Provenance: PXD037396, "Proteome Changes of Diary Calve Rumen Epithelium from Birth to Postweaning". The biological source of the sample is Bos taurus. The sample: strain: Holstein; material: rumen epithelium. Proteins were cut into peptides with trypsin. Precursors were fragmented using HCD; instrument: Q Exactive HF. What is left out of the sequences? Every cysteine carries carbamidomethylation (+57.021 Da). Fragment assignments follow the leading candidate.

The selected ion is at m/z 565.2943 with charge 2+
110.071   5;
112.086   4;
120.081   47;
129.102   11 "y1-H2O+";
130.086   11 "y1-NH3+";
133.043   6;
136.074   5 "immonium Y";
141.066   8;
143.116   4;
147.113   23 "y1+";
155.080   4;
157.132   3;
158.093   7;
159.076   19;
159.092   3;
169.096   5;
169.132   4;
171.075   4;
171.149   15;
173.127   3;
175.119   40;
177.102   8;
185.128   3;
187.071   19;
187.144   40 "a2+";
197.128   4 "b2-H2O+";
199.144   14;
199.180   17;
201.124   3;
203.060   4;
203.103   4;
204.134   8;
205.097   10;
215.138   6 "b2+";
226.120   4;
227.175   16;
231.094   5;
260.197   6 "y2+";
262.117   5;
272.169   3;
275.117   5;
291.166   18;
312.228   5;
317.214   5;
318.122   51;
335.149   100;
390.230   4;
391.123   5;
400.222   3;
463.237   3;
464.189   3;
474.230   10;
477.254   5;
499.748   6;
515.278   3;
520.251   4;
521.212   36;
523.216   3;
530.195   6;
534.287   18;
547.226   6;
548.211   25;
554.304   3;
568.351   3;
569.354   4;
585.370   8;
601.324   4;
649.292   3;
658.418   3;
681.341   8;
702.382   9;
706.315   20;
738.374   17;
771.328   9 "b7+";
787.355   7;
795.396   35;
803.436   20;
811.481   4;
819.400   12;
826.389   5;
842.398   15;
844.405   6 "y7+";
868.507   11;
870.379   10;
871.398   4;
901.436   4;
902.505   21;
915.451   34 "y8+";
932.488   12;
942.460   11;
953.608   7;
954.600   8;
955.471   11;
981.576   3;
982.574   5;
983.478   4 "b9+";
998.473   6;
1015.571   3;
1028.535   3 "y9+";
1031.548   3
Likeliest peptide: TIAQDYGVLK and a sodium ion in place of a proton (+21.982 Da), position not fixed by the fragments (tentative)